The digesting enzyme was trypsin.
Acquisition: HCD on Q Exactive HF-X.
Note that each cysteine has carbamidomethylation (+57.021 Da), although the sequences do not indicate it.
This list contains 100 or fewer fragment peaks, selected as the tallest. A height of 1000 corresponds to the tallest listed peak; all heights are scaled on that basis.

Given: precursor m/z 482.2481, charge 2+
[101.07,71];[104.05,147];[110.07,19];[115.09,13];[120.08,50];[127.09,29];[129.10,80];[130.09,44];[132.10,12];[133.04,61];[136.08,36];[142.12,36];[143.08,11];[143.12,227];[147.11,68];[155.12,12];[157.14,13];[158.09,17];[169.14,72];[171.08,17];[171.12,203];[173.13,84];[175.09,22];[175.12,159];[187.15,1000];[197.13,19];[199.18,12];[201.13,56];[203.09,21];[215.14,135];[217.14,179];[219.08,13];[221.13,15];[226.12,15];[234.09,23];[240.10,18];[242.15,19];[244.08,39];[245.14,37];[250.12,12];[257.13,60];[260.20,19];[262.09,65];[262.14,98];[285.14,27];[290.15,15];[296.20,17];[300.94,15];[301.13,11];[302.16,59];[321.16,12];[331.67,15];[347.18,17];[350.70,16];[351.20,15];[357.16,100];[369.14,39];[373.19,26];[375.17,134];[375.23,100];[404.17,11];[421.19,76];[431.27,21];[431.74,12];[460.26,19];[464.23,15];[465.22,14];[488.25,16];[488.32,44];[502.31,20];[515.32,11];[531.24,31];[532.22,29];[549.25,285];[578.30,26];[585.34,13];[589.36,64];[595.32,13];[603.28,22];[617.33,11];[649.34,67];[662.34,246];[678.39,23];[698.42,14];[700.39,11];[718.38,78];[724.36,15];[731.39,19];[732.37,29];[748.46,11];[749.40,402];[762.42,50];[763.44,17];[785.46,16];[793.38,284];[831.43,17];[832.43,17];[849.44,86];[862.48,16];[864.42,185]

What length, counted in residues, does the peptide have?
Residues: 8.

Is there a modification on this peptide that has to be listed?
No.

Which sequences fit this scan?
VAMIQMDR (almost certain)

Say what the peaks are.
  101.07 imm Q
  104.05 imm M
  143.12 a2
  158.09 y1-NH3
  171.12 b2
  175.12 y1
  290.15 y2
  302.16 b3
  331.67 y5++
  373.19 int. MIQ
  404.17 y3-NH3
  421.19 y3
  531.24 y4-H2O
  532.22 y4-NH3
  549.25 y4
  662.34 y5
  793.38 y6
  864.42 y7
Apparently also in the isolation window: TICTIIDK, charge 2, m/z 482.27; its peaks: y1 147.11, b2 215.14, y2 262.14, b3 375.17, y3 375.23, y5 589.36, y6 749.40, y7 862.48